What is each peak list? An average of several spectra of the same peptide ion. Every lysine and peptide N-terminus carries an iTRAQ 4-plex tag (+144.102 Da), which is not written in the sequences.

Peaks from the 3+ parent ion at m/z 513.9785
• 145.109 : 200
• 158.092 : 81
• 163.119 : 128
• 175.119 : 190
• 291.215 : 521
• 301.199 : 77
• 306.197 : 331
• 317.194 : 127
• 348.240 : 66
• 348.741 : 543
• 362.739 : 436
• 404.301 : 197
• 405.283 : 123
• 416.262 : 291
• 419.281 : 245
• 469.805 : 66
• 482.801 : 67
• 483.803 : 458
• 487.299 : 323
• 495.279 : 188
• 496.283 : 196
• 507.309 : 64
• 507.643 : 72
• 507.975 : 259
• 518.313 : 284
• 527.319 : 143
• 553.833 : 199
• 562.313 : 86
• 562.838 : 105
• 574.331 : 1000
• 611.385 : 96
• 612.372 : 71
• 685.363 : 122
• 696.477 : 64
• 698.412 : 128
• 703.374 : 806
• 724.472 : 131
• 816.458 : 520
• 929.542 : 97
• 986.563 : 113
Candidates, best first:
  KHGLLESAVAAR (99%)
PTMs: only the fixed ones
Molecular formula: C62[13C]6H118N20[15N]2O18
Calculated monoisotopic mass: 1538.9136 Da
Matched intensity: 74%
Backbone bonds with an ion: 10 of 11
Stretches of unproven order: none
Fragment annotation: {"y6": 574.331, "y7": 703.374, "y8": 816.458, "b6++": 483.803, "b4++": 362.739, "b3++": 306.197, "y5": 487.299, "y4": 416.262, "b7-H2O++": 518.313, "parent-H2O+++": 507.975, "b5++": 419.281, "cleaved tag": 145.109, "b8-H2O++": 553.833, "y1": 175.119, "b7++": 527.319, "b4": 724.472, "y3": 317.194, "y7-H2O": 685.363, "y10": 986.563, "b8++": 562.838, "y9": 929.542, "b3": 611.385, "y11++": 562.313, "y1-NH3": 158.092, "b9++": 612.372, "a4": 696.477}

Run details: The sample was prepared from Plasmodium falciparum. MS/MS fragmentation: HCD.